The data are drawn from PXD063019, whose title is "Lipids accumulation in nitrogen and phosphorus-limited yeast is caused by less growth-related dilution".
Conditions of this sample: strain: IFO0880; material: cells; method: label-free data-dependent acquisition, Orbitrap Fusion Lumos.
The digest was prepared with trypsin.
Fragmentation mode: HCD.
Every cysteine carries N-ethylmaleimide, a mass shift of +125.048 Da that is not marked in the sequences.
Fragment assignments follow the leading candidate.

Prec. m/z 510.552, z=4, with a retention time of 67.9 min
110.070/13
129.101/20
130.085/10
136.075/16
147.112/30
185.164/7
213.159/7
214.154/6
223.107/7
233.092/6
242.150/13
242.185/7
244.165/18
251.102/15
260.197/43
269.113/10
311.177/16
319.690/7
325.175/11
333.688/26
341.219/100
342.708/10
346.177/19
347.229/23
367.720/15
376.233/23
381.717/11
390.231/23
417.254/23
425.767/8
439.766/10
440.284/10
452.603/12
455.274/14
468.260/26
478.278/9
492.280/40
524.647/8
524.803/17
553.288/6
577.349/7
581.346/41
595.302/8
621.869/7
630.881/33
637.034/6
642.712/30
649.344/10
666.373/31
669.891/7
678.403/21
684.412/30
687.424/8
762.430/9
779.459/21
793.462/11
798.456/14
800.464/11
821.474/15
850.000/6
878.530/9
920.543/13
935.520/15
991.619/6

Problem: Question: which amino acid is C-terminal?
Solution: Lysine [K].

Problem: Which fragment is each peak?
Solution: {"y1 +K": 147.11, "y2 +P": 244.17, "y3 +P": 341.22, "y4 +V": 440.28, "y6 +PF": 684.41, "y6^2": 342.71, "y7 +N": 798.46, "y8 +H": 935.52, "y8^2": 468.26, "y9^2 +I": 524.80, "y10^2 +L": 581.35, "y11^2 +V": 630.88, "y12^2 +L": 687.42, "y17^3": 642.71, "b4": 455.27, "b6 +PN": 666.37, "b6^2": 333.69, "b7 +L": 779.46, "b7^2": 390.23, "b8 +V": 878.53, "b8^2": 439.77, "b9 +L": 991.62, "b12^2 +IHN": 678.40, "b12^3": 452.60, "b14^2 +PF": 800.46, "b15^2 +V": 850.00, "y1-H2O": 129.10, "y1-NH3": 130.09, "b6-NH3": 649.34, "b6-NH3^2": 325.18, "b7-NH3": 762.43, "b7-NH3^2": 381.72, "b12-NH3^2": 669.89, "int LV-CO": 185.16, "int LV": 213.16, "int LIHN": 478.28, "imm(H)": 110.07}

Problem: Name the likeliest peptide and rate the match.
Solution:
- LGRQPNLVLIHNPFVPPK (almost certain)

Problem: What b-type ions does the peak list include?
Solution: b4, b6, b7, b8, b9, b12, b14 and b15.